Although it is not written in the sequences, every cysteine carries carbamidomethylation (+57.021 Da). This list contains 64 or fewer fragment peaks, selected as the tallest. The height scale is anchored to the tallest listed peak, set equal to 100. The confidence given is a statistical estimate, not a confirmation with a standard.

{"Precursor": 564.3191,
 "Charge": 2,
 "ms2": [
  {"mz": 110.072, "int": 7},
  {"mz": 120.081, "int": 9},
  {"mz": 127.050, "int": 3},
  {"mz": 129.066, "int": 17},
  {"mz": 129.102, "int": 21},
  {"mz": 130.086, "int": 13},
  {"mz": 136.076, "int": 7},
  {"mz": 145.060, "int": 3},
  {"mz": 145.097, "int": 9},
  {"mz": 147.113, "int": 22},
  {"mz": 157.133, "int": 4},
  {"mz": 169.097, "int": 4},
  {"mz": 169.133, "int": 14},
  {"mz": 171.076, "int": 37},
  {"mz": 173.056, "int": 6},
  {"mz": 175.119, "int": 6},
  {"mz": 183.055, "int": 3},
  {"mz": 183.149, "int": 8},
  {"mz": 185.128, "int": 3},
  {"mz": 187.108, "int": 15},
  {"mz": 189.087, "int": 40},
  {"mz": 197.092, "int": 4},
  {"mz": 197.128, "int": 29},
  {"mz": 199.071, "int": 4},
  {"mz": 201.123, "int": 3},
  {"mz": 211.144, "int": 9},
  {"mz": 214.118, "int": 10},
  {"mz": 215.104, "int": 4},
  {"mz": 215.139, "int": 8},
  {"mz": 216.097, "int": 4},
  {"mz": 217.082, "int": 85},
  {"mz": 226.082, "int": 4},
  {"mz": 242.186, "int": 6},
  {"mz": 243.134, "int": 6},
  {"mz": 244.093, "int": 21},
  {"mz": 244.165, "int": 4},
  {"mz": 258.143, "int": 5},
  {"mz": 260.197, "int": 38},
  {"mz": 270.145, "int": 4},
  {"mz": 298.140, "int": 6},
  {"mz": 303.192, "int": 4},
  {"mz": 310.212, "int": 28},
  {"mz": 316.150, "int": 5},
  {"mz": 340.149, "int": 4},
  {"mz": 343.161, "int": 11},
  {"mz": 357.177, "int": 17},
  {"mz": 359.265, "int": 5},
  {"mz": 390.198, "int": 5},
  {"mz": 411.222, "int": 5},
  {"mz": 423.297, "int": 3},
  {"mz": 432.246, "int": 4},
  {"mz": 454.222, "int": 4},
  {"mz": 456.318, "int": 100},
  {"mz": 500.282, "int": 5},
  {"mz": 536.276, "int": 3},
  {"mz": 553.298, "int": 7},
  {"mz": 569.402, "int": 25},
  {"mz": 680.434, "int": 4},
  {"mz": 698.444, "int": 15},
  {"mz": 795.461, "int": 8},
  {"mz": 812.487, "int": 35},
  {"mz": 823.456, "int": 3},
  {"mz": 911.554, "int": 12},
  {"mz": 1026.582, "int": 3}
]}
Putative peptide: TDVNELPVLK [0.99]
Modifications: none | Calculated mass: 1126.6234 Da | Explained intensity: 78% | Cleavages seen: 9 of 9 | Protein's organism: Spodoptera frugiperda | Order taken from the database: none
Matched peaks: 147.113 (y1 +K) | 260.197 (y2 +L) | 359.265 (y3 +V) | 456.318 (y4 +P) | 569.402 (y5 +L) | 698.444 (y6 +E) | 812.487 (y7 +N) | 911.554 (y8 +V) | 1026.582 (y9 +D) | 217.082 (b2 +TD) | 316.150 (b3 +V) | 129.102 (y1-H2O) | 130.086 (y1-NH3) | 242.186 (y2-H2O) | 680.434 (y6-H2O) | 795.461 (y7-NH3) | 199.071 (b2-H2O) | 298.140 (b3-H2O) | 189.087 (a2) | 169.133 (internal-PV-CO) | 183.149 (internal-LP-CO) | 187.108 (internal-DV-CO) | 197.128 (internal-PV) | 211.144 (internal-LP) | 214.118 (internal-VN) | 215.104 (internal-DV) | 215.139 (internal-EL-CO) | 216.097 (internal-NE-CO) | 226.082 (internal-NE-H2O) | 243.134 (internal-EL) | 244.093 (internal-NE) | 310.212 (internal-LPV) | 343.161 (internal-VNE) | 357.177 (internal-NEL) | 423.297 (internal-LPVL)

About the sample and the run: Organisms in this study: Spodoptera frugiperda and Trichoplusia ni. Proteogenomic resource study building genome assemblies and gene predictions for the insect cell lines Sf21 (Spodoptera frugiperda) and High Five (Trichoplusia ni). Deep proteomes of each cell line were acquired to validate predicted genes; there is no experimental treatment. Recorded for this sample: strain: Sf21; material: cells; extract: tryptic peptides, high pH reversed-phase prefractionated; method: MaxQuant Andromeda peak list, HCD FTMS. The protease here was trypsin. Note that fragments of known charge are reported as if singly charged.